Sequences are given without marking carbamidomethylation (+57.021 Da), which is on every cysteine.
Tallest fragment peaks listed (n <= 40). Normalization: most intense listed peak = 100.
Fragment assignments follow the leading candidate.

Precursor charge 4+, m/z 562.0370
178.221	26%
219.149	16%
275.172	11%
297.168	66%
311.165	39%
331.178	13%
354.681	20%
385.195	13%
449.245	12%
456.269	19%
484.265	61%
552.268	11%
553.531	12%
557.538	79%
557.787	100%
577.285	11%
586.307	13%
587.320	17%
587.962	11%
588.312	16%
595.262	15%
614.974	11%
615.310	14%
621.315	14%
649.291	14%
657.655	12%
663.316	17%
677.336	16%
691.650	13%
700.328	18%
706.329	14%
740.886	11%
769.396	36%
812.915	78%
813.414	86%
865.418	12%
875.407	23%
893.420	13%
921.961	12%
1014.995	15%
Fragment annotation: y3 (275.172); b5^2+ (311.165); b6^2+ (354.681); b3 (385.195); a4 (456.269); b4 (484.265); parent-18^4+ (557.538); parent-17^4+ (557.787); b14^3+ (577.285); y15^3+ (587.962); b15^3+ (614.974); b15^3+ 13C (615.310); b5 (621.315); b16^3+ (657.655); y12^2+ (740.886); y13^2+ (769.396); y14^2+ (812.915); y14^2+ 13C (813.414); b14^2+ (865.418); b15^2+ (921.961)
Ranking:
1. NRNVHSGSTFFRYYLQGAK: 90%
Elemental formula: C101H149N31O28; Intensity explained: 64%; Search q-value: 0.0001; Observed mass: 2244.119 Da; Order not shown by the fragments: N1-N3, S8-Y14, G17-K19

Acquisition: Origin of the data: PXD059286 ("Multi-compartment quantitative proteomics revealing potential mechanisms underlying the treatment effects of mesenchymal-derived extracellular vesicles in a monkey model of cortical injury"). In terms of species, the sample is from Macaca mulatta. Sample conditions: material: depleted plasma; health: cortical injury of primary motor cortex; time: 14 days after injury (before second infusion). Digestion protease: trypsin. The mass spectrometer used was Orbitrap Fusion Lumos, with HCD as the fragmentation method.